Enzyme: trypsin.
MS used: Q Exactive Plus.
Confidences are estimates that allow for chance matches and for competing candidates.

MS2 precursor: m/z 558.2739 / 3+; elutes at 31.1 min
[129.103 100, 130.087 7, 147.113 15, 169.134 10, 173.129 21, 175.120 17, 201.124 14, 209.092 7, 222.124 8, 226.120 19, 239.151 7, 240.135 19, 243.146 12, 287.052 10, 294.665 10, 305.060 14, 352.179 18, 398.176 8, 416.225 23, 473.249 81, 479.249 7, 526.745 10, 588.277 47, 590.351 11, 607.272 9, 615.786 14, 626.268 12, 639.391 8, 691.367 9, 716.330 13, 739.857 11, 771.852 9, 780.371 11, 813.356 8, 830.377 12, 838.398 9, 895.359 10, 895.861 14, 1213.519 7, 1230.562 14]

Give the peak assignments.
173.129 = a2; 175.120 = y1; 201.124 = b2; 243.146 = int(NK); 416.225 = y4; 473.249 = y5; 479.249 = b9(2+); 588.277 = y6; 607.272 = y12-NH3(2+); 615.786 = y12(2+); 639.391 = b6; 716.330 = y7; 771.852 = y15-NH3(2+); 780.371 = y15(2+); 813.356 = y8-NH3; 830.377 = y8; 1213.519 = y12-NH3; 1230.562 = y12

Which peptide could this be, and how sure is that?
LSNKPVGM(ox)NQDGPGSR
P(correct): 99%

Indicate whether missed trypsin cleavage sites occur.
Zero missed sites.

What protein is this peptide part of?
Ethylene-insensitive protein 2 (EIN2, Q9S814), residues 1269 to 1284; it is shared, with other genes numbering 3.

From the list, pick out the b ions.
b2, b6 and b9.